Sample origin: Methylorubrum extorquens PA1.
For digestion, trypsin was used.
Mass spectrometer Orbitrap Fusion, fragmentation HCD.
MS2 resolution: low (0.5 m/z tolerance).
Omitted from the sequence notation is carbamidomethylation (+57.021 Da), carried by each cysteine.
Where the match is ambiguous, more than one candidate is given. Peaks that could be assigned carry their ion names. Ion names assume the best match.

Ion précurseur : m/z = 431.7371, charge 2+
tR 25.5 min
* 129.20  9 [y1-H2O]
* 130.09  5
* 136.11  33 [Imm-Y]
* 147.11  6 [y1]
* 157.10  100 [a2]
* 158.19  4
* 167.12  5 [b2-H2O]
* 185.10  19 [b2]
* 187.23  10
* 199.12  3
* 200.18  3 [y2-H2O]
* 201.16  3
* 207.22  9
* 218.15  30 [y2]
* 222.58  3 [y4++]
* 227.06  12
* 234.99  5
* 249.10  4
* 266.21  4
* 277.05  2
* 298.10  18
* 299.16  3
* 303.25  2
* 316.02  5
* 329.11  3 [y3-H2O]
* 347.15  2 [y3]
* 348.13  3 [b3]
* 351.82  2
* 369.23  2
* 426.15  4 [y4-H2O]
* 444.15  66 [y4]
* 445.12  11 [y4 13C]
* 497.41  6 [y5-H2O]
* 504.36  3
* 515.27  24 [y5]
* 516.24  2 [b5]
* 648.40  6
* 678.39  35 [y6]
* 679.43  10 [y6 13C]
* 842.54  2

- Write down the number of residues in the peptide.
  8 residues long.

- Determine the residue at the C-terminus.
  Residue: lysine (K).

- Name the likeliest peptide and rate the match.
  ALYAPEAK
ID confidence: confident

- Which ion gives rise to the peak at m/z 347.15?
  m/z 347.15 is due to y3, that is, the last 3 residues (EAK), charge 1+.